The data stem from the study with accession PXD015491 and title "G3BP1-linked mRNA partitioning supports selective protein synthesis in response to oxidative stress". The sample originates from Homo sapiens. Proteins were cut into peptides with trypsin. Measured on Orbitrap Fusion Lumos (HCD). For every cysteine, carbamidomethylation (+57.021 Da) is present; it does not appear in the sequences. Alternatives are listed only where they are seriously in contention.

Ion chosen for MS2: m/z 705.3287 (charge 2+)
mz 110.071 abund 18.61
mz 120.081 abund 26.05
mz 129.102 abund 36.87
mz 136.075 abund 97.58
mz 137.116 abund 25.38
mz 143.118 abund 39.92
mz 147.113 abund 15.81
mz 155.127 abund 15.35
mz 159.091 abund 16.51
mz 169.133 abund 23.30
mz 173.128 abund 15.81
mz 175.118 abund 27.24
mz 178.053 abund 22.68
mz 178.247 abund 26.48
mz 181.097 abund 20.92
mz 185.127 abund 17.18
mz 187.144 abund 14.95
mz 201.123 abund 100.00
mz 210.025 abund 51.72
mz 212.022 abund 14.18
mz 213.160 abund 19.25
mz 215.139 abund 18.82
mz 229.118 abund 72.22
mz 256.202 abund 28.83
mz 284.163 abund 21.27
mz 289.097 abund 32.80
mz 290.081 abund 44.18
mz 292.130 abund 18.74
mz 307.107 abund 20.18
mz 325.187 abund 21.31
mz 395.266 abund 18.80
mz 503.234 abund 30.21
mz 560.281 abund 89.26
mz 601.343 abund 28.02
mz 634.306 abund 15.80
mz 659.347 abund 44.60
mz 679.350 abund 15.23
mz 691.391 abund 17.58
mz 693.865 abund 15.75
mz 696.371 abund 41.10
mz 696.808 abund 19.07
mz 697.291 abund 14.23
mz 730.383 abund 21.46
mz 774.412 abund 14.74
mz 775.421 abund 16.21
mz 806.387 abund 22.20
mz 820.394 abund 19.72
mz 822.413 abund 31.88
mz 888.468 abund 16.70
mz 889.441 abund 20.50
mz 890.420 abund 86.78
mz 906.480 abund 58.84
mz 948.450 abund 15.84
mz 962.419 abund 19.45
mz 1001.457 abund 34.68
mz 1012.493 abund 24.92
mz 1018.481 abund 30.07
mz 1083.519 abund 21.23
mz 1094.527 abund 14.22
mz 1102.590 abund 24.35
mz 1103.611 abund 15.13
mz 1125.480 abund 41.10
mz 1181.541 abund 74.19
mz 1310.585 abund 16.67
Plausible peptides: {"VEYQCEGFLEK(+8.01)": 0.99}
PTMs: a heavy SILAC label on K11 | Calculated mass: 1408.6424 Da | Precursor mass error: +0.3 ppm | Bond coverage: 7 of 10 | Source protein: Unconventional myosin-Va (MYO5A, Q9Y4I1) | Organism: Homo sapiens | Observed mass: 1408.643 Da
Annotated peaks:
mz 110.071 abund 18.61 (none)
mz 120.081 abund 26.05 (immonium F)
mz 129.102 abund 36.87 (none)
mz 136.075 abund 97.58 (immonium Y)
mz 137.116 abund 25.38 (y_1-18)
mz 143.118 abund 39.92 (none)
mz 147.113 abund 15.81 (none)
mz 155.127 abund 15.35 (y_1)
mz 159.091 abund 16.51 (none)
mz 169.133 abund 23.30 (none)
mz 173.128 abund 15.81 (none)
mz 175.118 abund 27.24 (none)
mz 178.053 abund 22.68 (none)
mz 178.247 abund 26.48 (none)
mz 181.097 abund 20.92 (none)
mz 185.127 abund 17.18 (none)
mz 187.144 abund 14.95 (none)
mz 201.123 abund 100.00 (a_2)
mz 210.025 abund 51.72 (none)
mz 212.022 abund 14.18 (none)
mz 213.160 abund 19.25 (none)
mz 215.139 abund 18.82 (none)
mz 229.118 abund 72.22 (b_2)
mz 256.202 abund 28.83 (none)
mz 284.163 abund 21.27 (none)
mz 289.097 abund 32.80 (none)
mz 290.081 abund 44.18 (none)
mz 292.130 abund 18.74 (none)
mz 307.107 abund 20.18 (none)
mz 325.187 abund 21.31 (none)
mz 395.266 abund 18.80 (none)
mz 503.234 abund 30.21 (none)
mz 560.281 abund 89.26 (none)
mz 601.343 abund 28.02 (y_5)
mz 634.306 abund 15.80 (none)
mz 659.347 abund 44.60 (none)
mz 679.350 abund 15.23 (none)
mz 691.391 abund 17.58 (none)
mz 693.865 abund 15.75 (none)
mz 696.371 abund 41.10 (none)
mz 696.808 abund 19.07 (p-17^2)
mz 697.291 abund 14.23 (none)
mz 730.383 abund 21.46 (y_6)
mz 774.412 abund 14.74 (none)
mz 775.421 abund 16.21 (none)
mz 806.387 abund 22.20 (none)
mz 820.394 abund 19.72 (none)
mz 822.413 abund 31.88 (none)
mz 888.468 abund 16.70 (none)
mz 889.441 abund 20.50 (none)
mz 890.420 abund 86.78 (y_7)
mz 906.480 abund 58.84 (none)
mz 948.450 abund 15.84 (none)
mz 962.419 abund 19.45 (none)
mz 1001.457 abund 34.68 (y_8-17)
mz 1012.493 abund 24.92 (none)
mz 1018.481 abund 30.07 (y_8)
mz 1083.519 abund 21.23 (none)
mz 1094.527 abund 14.22 (none)
mz 1102.590 abund 24.35 (none)
mz 1103.611 abund 15.13 (none)
mz 1125.480 abund 41.10 (none)
mz 1181.541 abund 74.19 (y_9)
mz 1310.585 abund 16.67 (y_10)